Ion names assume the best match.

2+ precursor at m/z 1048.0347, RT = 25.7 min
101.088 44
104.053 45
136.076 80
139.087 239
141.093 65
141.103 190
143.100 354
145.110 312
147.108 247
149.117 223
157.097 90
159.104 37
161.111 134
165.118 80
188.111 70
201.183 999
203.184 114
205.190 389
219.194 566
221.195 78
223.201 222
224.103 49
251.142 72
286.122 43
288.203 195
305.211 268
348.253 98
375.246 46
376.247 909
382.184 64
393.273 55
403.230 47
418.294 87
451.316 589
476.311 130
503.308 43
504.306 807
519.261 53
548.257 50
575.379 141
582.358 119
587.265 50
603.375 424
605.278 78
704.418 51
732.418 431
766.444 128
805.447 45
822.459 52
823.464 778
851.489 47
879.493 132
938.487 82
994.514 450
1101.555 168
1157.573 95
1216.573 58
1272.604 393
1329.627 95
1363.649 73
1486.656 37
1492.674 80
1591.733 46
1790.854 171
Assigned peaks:
104.053,imm M
136.076,imm Y
305.211,cleaved tag
348.253,a1
376.247,b1
451.316,y1
476.311,a2
504.306,b2
575.379,a3
582.358,y2
603.375,b3
704.418,a4
732.418,b4
766.444,y4
805.447,y5-H2O
823.464,y5
851.489,a5
879.493,b5
938.487,y6
994.514,b6
1101.555,y7
1157.573,b7
1216.573,y8
1272.604,b8
1329.627,b9
1363.649,y9
1492.674,y10
Interpretation: (itraq8)-AQVEFDYDGPSMK(itraq8), 99%
Modifications: an iTRAQ 8-plex tag on the N-terminus and an iTRAQ 8-plex tag on K13
Molecular formula: C79[13C]14H143N21[15N]2O29S
Share of listed intensity explained: 54%
Order not fixed by the main ion series: P10-S11

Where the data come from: Source species: Acanthochromis polyacanthus. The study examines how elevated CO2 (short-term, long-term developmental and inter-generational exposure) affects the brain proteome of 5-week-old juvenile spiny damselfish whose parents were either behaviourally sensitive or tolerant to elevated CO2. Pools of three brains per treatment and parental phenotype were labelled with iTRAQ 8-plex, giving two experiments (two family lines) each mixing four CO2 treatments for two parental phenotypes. Sample conditions: material: whole brain; time: juvenile, 5 weeks old; extract: protein, tryptic peptides, SCX fractionated; mixed channels: control and elevated CO2 (short-term, long-term, inter-generational) for sensitive and tolerant parental phenotypes. The digest was prepared with trypsin. The instrument used was Q Exactive HF.